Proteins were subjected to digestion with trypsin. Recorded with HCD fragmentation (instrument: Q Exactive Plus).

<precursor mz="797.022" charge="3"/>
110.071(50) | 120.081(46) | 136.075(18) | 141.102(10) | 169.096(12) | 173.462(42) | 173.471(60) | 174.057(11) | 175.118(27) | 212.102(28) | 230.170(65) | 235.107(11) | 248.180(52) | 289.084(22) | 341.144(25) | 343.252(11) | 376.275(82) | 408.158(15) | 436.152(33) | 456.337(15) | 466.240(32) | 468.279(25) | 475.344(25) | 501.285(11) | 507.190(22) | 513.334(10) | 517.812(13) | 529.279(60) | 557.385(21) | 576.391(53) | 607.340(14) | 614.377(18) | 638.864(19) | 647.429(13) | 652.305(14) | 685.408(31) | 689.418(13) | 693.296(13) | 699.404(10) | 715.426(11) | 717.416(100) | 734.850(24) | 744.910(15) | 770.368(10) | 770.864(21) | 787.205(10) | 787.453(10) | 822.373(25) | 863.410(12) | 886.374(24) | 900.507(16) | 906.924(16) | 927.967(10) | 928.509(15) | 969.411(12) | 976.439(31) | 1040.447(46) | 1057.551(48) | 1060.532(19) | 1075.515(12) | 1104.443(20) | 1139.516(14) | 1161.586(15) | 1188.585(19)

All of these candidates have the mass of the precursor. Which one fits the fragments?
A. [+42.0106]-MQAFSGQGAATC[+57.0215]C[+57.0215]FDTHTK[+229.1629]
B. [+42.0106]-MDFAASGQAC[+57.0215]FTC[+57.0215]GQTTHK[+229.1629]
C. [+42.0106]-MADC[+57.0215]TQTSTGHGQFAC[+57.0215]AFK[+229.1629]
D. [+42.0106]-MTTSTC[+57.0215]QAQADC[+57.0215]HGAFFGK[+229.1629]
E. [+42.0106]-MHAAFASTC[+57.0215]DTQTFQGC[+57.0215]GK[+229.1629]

The answer is [+42.0106]-MDFAASGQAC[+57.0215]FTC[+57.0215]GQTTHK[+229.1629], option B.

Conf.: 0.99
Fragment annotation: 376.275 is y1 +K[+229.1629] | 513.334 is y2 +H | 614.377 is y3 +T | 715.426 is y4 +T | 900.507 is y6 +GQ | 1060.532 is y7 +C[+57.0215] | 1161.586 is y8 +T | 734.850 is y10++ +C[+57.0215]F | 770.368 is y11++ +A | 174.057 is b1 +[+42.0106]-M | 289.084 is b2 +D | 436.152 is b3 +F | 507.190 is b4 +A | 408.158 is a3 | 110.071 is Imm-H | 120.081 is Imm-F | 230.170 is intact tag